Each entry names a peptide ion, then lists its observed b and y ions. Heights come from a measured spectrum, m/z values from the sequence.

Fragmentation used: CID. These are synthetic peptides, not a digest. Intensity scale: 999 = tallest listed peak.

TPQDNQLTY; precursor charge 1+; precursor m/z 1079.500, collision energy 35
peak_mz:327.1663, i:30, ann:b3
peak_mz:396.2129, i:20, ann:y3
peak_mz:442.1932, i:210, ann:b4
peak_mz:524.2715, i:40, ann:y4
peak_mz:556.2361, i:230, ann:b5
peak_mz:638.3144, i:110, ann:y5
peak_mz:684.2947, i:709, ann:b6
peak_mz:753.3414, i:110, ann:y6
peak_mz:797.3788, i:809, ann:b7
peak_mz:881.4000, i:999, ann:y7
peak_mz:898.4265, i:689, ann:b8
peak_mz:978.4527, i:200, ann:y8

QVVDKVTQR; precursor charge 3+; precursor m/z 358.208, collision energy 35
peak_mz:373.7114, i:555, ann:y6²⁺
peak_mz:404.2252, i:333, ann:y3
peak_mz:423.2456, i:999, ann:y7²⁺

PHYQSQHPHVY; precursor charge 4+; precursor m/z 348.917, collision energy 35
peak_mz:118.0631, i:10, ann:b2²⁺
peak_mz:182.0812, i:290, ann:y1
peak_mz:235.1190, i:450, ann:b2
peak_mz:258.1343, i:130, ann:y4²⁺
peak_mz:263.6241, i:90, ann:b4²⁺
peak_mz:281.1496, i:130, ann:y2
peak_mz:293.4683, i:150, ann:b7³⁺
peak_mz:307.1401, i:30, ann:b5²⁺
peak_mz:325.8192, i:20, ann:b8³⁺
peak_mz:326.6637, i:50, ann:y5²⁺
peak_mz:371.1694, i:430, ann:b6²⁺
peak_mz:386.8491, i:270, ann:y9³⁺
peak_mz:390.6930, i:10, ann:y6²⁺
peak_mz:398.1823, i:40, ann:b3
peak_mz:404.5284, i:250, ann:b10³⁺
peak_mz:418.2085, i:20, ann:y3
peak_mz:432.5354, i:30, ann:y10³⁺
peak_mz:434.2090, i:370, ann:y7²⁺
peak_mz:439.6988, i:90, ann:b7²⁺
peak_mz:498.2383, i:50, ann:y8²⁺
peak_mz:515.2612, i:210, ann:y4
peak_mz:526.2408, i:20, ann:b4
peak_mz:556.7546, i:999, ann:b9²⁺
peak_mz:579.7700, i:20, ann:y9²⁺
peak_mz:652.3202, i:20, ann:y5
peak_mz:741.3315, i:10, ann:b6